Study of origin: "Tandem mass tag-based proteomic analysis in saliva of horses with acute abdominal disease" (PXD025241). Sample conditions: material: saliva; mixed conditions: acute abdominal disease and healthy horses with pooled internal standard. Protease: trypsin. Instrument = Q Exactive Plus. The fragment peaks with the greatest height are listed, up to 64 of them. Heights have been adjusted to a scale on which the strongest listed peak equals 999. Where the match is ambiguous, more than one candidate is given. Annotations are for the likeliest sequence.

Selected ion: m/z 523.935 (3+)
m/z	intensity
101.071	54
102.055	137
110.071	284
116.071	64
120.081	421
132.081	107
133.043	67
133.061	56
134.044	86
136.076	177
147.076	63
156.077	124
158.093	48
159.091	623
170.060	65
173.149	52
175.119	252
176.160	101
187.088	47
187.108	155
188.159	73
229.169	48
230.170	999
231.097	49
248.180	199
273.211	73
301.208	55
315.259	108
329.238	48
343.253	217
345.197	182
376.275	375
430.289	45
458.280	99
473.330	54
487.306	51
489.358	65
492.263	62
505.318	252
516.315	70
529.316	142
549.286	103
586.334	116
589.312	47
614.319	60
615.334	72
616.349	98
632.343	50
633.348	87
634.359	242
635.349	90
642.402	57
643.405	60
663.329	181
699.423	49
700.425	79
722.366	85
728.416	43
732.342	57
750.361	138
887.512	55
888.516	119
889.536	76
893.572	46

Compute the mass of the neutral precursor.
Evaluating 3 × (m/z − 1.00728) gives 1568.783 Da.

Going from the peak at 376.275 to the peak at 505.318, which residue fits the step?
Subtraction gives 129.043, which matches the residue mass of glutamate (E) (129.043).

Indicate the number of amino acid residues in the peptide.
It has 9 residues.

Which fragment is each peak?
mz,ion
376.275,y1 +K(+229.16)
505.318,y2 +E
634.359,y3 +E
345.197,b1 +(+229.16)-D
492.263,b2 +F
549.286,b3 +G
663.329,b4 +N
750.361,b5 +S
487.306,y2-H2O
616.349,y3-H2O
722.366,a5
102.055,imm E
120.081,imm F
159.091,imm W
230.170,intact tag

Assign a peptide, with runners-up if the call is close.
(+229.16)-DFGNSWEEK(+229.16)
Conf.: 0.99

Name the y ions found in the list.
y1, y2 and y3.